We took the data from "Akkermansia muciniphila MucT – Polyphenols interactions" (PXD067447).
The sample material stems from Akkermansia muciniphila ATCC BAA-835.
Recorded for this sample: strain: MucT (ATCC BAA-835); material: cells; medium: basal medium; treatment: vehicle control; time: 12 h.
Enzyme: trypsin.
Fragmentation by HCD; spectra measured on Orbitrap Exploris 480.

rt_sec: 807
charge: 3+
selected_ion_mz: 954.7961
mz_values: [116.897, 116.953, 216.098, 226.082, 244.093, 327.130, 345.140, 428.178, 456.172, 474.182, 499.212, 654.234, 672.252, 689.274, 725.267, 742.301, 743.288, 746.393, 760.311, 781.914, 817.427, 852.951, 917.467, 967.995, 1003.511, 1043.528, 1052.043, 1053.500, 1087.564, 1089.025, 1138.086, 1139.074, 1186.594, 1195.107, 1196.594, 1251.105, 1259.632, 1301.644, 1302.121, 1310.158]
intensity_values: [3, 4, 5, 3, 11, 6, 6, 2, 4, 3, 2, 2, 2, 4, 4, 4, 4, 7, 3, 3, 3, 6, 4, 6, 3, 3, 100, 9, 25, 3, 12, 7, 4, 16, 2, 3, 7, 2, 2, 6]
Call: NETENTAPATEAAAPAQAQQPATGGRGPR (confidence 0.90)
Elemental formula: C116H188N40O45
Monoisotopic mass: 2861.3652 Da
Precursor error: +0.4 ppm
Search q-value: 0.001
From protein: Small ribosomal subunit protein uS5 (rpsE, A0A2N8I790)
Residues: 3-31
Taxon: Akkermansia muciniphila
Neutral mass: 2861.366 Da
Cleavage: one end was not made by the enzyme
Stretches of unproven order: N1-E2, P15-R29
Annotation: 746.393 = y15++; 781.914 = y16++; 817.427 = y17++; 852.951 = y18++; 917.467 = y19++; 967.995 = y20++; 1003.511 = y21++; 1052.043 = y22++; 1087.564 = y23++; 1138.086 = y24++; 1195.107 = y25++; 1259.632 = y26++; 1310.158 = y27++; 244.093 = b2+; 345.140 = b3+; 474.182 = b4+; 689.274 = b6+; 760.311 = b7+; 1043.528 = y22-NH3++; 1186.594 = y25-NH3++; 1251.105 = y26-NH3++; 1301.644 = y27-NH3++; 226.082 = b2-H2O+; 327.130 = b3-H2O+; 456.172 = b4-H2O+; 672.252 = b6-NH3+; 742.301 = b7-H2O+; 743.288 = b7-NH3+; 216.098 = a2+